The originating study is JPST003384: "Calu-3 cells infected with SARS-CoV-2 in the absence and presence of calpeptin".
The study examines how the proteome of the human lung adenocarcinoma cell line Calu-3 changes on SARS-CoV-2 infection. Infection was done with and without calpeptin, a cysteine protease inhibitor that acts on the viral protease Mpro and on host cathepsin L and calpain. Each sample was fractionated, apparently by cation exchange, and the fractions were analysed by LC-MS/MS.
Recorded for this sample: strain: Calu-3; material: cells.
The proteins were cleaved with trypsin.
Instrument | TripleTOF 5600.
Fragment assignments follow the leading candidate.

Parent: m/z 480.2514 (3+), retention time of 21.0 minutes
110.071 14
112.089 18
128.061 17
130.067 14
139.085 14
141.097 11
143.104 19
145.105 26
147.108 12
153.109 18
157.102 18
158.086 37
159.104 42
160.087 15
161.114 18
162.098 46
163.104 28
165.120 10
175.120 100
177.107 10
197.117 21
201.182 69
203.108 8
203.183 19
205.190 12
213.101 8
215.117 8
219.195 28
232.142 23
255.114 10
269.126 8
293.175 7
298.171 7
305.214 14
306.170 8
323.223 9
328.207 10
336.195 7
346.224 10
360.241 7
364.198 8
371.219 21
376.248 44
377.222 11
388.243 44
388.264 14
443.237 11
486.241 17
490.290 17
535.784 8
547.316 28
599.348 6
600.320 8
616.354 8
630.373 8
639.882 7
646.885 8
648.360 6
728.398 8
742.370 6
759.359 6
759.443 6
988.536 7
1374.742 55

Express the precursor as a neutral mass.
Evaluating 3 × (m/z − 1.00728) gives 1437.732 Da.

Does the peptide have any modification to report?
Yes, as follows: an iTRAQ 8-plex tag on the N-terminus and oxidation on M4.

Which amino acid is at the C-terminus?
R, that is, arginine.

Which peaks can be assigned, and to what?
m/z 112.089: immonium R-NH3
m/z 175.120: y1+
m/z 305.214: tag ion
m/z 364.198: y6-H2O++
m/z 371.219: y3-NH3+
m/z 376.248: b1+
m/z 388.243: y3+
m/z 486.241: y4-NH3+
m/z 490.290: b2+
m/z 547.316: b3+
m/z 616.354: y5+

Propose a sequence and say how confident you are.
(+304.21)-ANGM(+15.99)ELDGRR
Confidence: 98%

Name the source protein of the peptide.
Transformer-2 protein homolog alpha (TRA2A, Q13595), residues 180 to 189 (other genes whose proteins hold it: 1).